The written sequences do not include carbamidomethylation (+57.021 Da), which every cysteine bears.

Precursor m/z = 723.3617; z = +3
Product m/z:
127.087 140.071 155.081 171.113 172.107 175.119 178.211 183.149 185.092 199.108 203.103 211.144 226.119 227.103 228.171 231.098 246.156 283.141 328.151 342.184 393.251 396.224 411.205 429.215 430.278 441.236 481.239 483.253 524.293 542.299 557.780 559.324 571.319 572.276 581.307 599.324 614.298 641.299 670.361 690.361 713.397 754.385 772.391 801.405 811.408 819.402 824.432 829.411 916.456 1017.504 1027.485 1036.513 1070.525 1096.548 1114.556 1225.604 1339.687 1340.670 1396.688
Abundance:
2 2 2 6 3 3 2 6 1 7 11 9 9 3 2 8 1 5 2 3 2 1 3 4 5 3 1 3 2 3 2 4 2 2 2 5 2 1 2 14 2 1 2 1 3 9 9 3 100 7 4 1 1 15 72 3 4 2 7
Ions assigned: 175.119 is y1, 246.156 is y2, 430.278 is y4, 559.324 is y5, 690.361 is y6, 819.402 is y7, 916.456 is y8, 1017.504 is y9, 1114.556 is y10, 557.780 is y10²⁺, 1396.688 is y13, 231.098 is b2, 328.151 is b3, 441.236 is b4, 572.276 is b5, 772.391 is b7, 829.411 is b8, 542.299 is y5-NH3, 1096.548 is y10-H2O, 641.299 is b6-H2O, 754.385 is b7-H2O, 811.408 is b8-H2O, 1036.513 is b10-H2O, 203.103 is a2, 127.087 is int. GP-CO, 155.081 is int. GP, 171.113 is int. LG, 183.149 is int. PL-CO, 199.108 is int. PT, 211.144 is int. PL, 226.119 is int. PQ, 227.103 is int. EP, 283.141 is int. GPQ, 342.184 is int. PLM, 396.224 is int. LGPQ, 429.215 is int. PLMS, 599.324 is int. PLMSLG
Best hit: TEPLMSLGPQPTPEMEAIAR (high, 99%)
Precursor mass error: -0.9 ppm
Explained intensity: 86%
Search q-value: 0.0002
Protein's organism: Trichoplusia ni
Precursor neutral mass: 2167.063 Da
Stretches of unproven order: T1-E2, S6-L7, P9-Q10, A17-I18

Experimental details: Species listed for the study: Spodoptera frugiperda and Trichoplusia ni. Sample conditions: strain: High Five; material: cells; extract: tryptic peptides, high pH reversed-phase prefractionated; method: MaxQuant Andromeda peak list, HCD FTMS. The digest was prepared with trypsin. The peak lists were processed by MaxQuant, which moves fragments of known charge to their 1+ m/z.